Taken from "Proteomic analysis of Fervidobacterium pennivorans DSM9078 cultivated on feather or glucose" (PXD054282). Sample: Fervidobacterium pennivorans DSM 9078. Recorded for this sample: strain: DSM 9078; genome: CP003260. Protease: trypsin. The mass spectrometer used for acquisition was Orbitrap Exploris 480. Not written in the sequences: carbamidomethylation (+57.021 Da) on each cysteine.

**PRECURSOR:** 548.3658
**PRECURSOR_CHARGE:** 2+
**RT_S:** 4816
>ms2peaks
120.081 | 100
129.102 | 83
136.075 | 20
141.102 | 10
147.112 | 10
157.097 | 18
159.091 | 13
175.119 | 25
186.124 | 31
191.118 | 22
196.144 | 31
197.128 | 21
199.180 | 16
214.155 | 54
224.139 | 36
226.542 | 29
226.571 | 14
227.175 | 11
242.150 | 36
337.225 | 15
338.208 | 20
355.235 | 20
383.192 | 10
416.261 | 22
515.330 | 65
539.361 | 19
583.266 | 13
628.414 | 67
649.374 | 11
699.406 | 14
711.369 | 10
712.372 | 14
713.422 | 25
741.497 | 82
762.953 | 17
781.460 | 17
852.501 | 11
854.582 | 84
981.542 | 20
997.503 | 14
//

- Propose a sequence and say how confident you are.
  QLILIVAAVR - 0.99

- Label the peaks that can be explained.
  y1	175.12
internal-LI-CO	199.18
a2	214.16
b2-H2O	224.14
internal-LI	227.18
b2	242.15
b3-H2O	337.23
b3-NH3	338.21
b3	355.24
y4	416.26
y5	515.33
prec-H2O²⁺	539.36
y6	628.41
y7	741.50
y8	854.58

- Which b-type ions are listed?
  b2 and b3.

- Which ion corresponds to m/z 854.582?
  m/z 854.582 corresponds to y8, i.e. the last 8 residues (ILIVAAVR), charge 1+.

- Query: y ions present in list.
  y1, y4, y5, y6, y7 and y8.